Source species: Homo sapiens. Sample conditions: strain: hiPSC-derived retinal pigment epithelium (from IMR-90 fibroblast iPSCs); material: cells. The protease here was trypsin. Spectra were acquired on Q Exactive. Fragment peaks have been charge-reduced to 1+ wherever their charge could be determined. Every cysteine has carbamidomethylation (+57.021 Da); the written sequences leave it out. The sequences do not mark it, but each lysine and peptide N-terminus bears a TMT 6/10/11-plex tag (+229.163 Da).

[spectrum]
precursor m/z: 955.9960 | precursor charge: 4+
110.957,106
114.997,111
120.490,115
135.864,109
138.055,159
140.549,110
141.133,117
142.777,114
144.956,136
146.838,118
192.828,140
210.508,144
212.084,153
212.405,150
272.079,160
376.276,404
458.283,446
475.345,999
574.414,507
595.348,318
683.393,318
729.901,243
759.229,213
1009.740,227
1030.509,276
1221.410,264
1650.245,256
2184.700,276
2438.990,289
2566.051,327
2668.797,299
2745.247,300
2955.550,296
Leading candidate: DLPQTMDQIQDQFNDLVISDGSSLEDLVVK 0.60
Neutral mass: 3819.955 Da
Annotation: 376.276 (y1) | 475.345 (y2) | 574.414 (y3) | 458.283 (b2) | 683.393 (b4) | 1030.509 (b7)